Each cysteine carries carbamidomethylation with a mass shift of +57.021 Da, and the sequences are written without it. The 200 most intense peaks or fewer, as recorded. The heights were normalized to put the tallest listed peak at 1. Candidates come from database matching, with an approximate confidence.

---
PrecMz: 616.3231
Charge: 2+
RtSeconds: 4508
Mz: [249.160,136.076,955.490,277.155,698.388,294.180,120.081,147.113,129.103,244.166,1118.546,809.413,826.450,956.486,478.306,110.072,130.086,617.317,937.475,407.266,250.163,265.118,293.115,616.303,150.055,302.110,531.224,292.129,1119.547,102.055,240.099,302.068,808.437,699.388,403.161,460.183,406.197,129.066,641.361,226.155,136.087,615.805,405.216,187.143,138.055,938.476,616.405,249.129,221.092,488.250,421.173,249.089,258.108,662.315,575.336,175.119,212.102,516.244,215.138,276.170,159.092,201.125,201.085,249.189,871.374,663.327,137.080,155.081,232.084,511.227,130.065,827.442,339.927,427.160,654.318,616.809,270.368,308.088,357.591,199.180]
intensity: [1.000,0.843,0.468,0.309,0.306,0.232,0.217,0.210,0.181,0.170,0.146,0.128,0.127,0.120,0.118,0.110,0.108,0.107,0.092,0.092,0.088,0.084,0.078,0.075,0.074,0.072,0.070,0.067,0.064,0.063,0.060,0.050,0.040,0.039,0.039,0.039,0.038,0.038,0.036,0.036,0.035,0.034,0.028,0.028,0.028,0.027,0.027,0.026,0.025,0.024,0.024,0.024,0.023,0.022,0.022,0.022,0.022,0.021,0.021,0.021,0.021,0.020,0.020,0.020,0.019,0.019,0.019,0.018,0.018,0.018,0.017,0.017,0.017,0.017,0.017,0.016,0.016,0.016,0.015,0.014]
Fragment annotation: E immonium 102.06 | F immonium 120.08 | y1-H2O 129.10 | y1-NH3 130.09 | Y immonium 136.08 | Y immonium 13C 137.08 | y1 147.11 | int GY 221.09 | int EQ-H2O 240.10 | a2 249.16 | a2 13C 250.16 | int EQ 258.11 | int YE-CO 265.12 | y2-H2O 276.17 | b2 277.16 | int GYA 292.13 | int YE 293.12 | y2 294.18 | int YEQ-H2O 403.16 | y7-NH3++ 405.22 | b3 406.20 | y3 407.27 | int YEQ 421.17 | y4 478.31 | b4-H2O 516.24 | y5 641.36 | y6 698.39 | y6 13C 699.39 | y7-NH3 809.41 | y7 826.45 | y8-H2O 937.48 | y8-H2O 13C 938.48 | y8 955.49 | y8 13C 956.49 | y9 1118.55 | y9 13C 1119.55
Candidates:
  LYEQGYAIFK (99%)
Modifications: none; Precursor error: +2.6 ppm; Cleavages seen: 9 of 9; Neutral mass: 1230.632 Da; Order taken from the database: none

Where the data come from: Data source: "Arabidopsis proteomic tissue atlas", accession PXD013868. In terms of species, the sample is from Arabidopsis thaliana. The enzyme used for digestion was trypsin. Fragmentation by HCD; spectra measured on Q Exactive HF.